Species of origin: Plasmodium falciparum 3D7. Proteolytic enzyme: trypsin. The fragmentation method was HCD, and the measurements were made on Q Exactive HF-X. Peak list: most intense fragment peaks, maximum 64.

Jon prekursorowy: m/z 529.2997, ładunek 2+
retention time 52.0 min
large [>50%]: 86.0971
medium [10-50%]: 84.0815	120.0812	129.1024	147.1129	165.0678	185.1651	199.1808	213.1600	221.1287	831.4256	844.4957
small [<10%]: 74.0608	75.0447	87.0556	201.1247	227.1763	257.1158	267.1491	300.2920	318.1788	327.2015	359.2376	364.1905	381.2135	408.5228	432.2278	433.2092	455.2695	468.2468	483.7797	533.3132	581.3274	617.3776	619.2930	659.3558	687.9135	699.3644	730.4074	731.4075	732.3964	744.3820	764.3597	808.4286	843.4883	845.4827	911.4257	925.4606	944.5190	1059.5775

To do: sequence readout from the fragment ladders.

Converting the precursor at m/z 529.2997 (2+) to neutral mass gives 1056.585 Da.

y series, reading in from the C-terminus, initial value water plus a proton (19.018):
y1 147.1129: +128.0951 = K
y3 381.2135: +234.1006 = a mass that would fit A + Y, or F + S, or H + P
y4 468.2468: +87.0333 = S
y5 581.3274: +113.0806 = L/I
y6 744.3820: +163.0546 = Y
y7 831.4256: +87.0436 = S
y8 944.5190: +113.0934 = L/I
MH+ exceeds the last y ion by 113.07, corresponding to L/I

Result: LLSYLS<gap 234.1006>K, incomplete where a mass is shown. Any L could be I.

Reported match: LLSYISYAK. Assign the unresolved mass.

234.1006: YA, 234.100 by calculation
Whole peptide: calculated 1056.586 Da, measured 1056.585.

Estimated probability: 99%
Fragment matches: 86.0971 [immonium L/I], 199.1808 [a2], 129.1024 [y1-H2O], 831.4256 [y7], 147.1129 [y1], 84.0815 [immonium K-NH3], 227.1763 [b2], 468.2468 [y4], 201.1247 [y2-NH3], 581.3274 [y5], 381.2135 [y3], 364.1905 [y3-NH3], 744.3820 [y6], 944.5190 [y8]